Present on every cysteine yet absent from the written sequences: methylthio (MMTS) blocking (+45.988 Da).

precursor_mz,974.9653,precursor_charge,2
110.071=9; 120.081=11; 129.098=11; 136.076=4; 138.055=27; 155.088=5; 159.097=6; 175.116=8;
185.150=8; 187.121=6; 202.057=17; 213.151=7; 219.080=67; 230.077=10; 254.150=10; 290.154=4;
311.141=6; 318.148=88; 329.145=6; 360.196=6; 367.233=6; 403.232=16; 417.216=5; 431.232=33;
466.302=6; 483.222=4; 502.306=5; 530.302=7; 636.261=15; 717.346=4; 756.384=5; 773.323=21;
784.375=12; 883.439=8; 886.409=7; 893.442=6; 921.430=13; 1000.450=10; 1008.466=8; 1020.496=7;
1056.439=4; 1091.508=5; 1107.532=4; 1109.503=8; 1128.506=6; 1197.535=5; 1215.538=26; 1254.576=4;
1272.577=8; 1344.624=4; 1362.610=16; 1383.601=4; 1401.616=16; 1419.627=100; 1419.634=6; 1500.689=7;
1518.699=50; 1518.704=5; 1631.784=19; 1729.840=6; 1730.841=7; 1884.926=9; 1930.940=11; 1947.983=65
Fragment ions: y12+ = 1419.627, b3+ = 318.148, b2+ = 219.080, y13+ = 1518.699, b4+ = 431.232, y10+ = 1215.538, y6+ = 773.323, y14+ = 1631.784, y11+ = 1362.610, y12-H2O+ = 1401.616, y5+ = 636.261, immonium F = 120.081, b3-CH4SO+ = 254.150, y8+ = 1000.450, immonium H = 110.071, y13-H2O+ = 1500.689, y15+ = 1730.841, y7+ = 886.409, b5+ = 530.302, b4-CH4SO+ = 367.233, b5-CH4SO+ = 466.302, y9+ = 1128.506, int(M(+15.99)VL) = 360.196, a5+ = 502.306, y10-H2O+ = 1197.535, a3+ = 290.154, b13-NH3++ = 717.346, immonium Y = 136.076
Candidates, best first:
1. AM(+15.99)VLVGFSQNLHHSTYE (99%)
Modifications: oxidation on M2; Molecular formula: C86H129N23O27S; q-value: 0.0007; Protein: Serum albumin 2-like (alb2, A0AAD8GI69); Residues whose order the peaks leave open: A1-M2, H13-E17

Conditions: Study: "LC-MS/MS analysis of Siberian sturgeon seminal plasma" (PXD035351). Species: Acipenser baerii. Conditions of this sample: material: seminal plasma; treatment: LH-RH injection. Digestion of the proteins employed trypsin. Instrument | Orbitrap Exploris 480.